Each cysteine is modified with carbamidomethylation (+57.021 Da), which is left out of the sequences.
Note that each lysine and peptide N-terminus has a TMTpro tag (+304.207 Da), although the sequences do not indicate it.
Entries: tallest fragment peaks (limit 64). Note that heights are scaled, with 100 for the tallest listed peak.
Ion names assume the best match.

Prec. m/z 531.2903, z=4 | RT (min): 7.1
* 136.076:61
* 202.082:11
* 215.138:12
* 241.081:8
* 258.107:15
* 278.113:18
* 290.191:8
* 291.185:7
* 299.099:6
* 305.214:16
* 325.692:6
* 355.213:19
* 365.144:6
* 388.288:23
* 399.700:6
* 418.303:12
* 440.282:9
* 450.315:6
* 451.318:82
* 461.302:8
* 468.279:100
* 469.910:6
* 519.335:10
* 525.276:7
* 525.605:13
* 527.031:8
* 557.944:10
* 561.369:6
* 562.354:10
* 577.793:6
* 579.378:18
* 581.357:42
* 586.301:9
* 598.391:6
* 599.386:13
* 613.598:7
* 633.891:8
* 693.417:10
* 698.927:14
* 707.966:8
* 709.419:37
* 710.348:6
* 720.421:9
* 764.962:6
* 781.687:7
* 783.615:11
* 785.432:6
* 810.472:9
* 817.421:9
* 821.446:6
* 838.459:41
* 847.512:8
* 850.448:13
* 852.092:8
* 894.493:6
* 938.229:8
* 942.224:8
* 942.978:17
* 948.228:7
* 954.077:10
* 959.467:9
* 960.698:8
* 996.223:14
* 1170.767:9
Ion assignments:
- 136.076: imm(Y)
- 202.082: int. NS
- 258.107: int. QE
- 278.113: int. YN
- 290.191: y2^2+
- 305.214: tag ion
- 365.144: int. YNS
- 440.282: a1
- 451.318: y1
- 468.279: b1
- 527.031: prec-NH3^4+
- 561.369: y2-H2O
- 562.354: y2-NH3
- 577.793: y7-NH3^2+
- 579.378: y2
- 581.357: b2
- 586.301: y7^2+
- 693.417: y3
- 709.419: b3
- 821.446: b4-NH3
- 838.459: b4
- 894.493: y5
Candidates, best first:
1. YLQEIYNSNNQK, 0.99
Modifications: only the fixed ones | Chemical formula: C82[13C]14H150N20[15N]4O29 | Calculated mass: 2121.1352 Da | Precursor error: -1.4 ppm | Share of listed intensity explained: 57% | Bonds covered: 9 of 11 | Source protein: Fibrinogen gamma chain (FGG, P02679) | Residues: 135-146 | Taxon: Homo sapiens | Order taken from the database: Y6-N7, S8-N9

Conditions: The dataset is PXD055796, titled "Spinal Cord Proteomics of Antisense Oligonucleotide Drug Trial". Sample species: Homo sapiens. The sample: run type: fraction series; material: spinal cord tissue; extract: high-pH reversed-phase peptide fraction; fraction: 05. Proteins were subjected to digestion with trypsin. Acquisition details: instrument Orbitrap Astral, fragmentation HCD.